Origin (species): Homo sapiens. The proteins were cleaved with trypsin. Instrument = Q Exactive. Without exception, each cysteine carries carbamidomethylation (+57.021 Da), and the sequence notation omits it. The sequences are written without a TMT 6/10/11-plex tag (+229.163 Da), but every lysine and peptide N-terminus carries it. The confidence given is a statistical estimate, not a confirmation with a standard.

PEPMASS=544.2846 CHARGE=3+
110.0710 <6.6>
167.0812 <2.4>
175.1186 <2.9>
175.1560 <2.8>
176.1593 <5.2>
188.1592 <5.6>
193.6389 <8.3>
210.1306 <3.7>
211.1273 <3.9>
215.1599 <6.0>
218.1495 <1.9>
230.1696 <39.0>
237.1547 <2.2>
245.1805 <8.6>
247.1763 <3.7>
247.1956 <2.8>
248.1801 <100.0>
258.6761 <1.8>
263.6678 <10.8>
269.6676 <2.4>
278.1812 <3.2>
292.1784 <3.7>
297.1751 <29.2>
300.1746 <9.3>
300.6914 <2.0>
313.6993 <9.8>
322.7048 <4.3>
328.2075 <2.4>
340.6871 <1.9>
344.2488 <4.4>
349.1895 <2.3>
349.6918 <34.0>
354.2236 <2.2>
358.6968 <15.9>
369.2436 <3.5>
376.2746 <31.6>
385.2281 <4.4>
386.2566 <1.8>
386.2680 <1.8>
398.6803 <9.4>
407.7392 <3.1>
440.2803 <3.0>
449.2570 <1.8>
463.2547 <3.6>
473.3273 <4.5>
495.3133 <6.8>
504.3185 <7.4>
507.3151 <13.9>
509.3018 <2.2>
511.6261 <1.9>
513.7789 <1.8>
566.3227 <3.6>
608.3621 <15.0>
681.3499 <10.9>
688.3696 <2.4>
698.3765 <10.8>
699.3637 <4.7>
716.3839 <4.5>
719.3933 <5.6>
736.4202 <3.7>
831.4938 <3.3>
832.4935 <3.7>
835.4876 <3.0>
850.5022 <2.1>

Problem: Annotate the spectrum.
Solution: 376.2746 = y1 +K | 507.3151 = y2 +M | 608.3621 = y3 +T | 736.4202 = y4 +Q | 835.4876 = y5 +V | 386.2680 = b1 +R | 193.6389 = b1++ | 398.6803 = b5++ | 719.3933 = y4-NH3 | 440.2803 = b2-NH3 | 263.6678 = b3-H3PO4++ | 292.1784 = b4-H3PO4++ | 698.3765 = b5-H3PO4 | 349.6918 = b5-H3PO4++ | 463.2547 = b7-H3PO4++ | 513.7789 = b8-H3PO4++ | 511.6261 = precursor-H3PO4+++ | 230.1696 = cleaved tag

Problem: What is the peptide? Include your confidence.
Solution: RAS[Phospho]GDVQTMK (99%)

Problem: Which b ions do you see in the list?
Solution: b1 and b5.

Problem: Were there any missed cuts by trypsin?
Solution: 1, C-terminal to R1.

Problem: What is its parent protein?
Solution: DENN domain-containing protein 4C (DENND4C, Q5VZ89), residues 1611 to 1620.

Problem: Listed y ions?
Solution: y1, y2, y3, y4 and y5.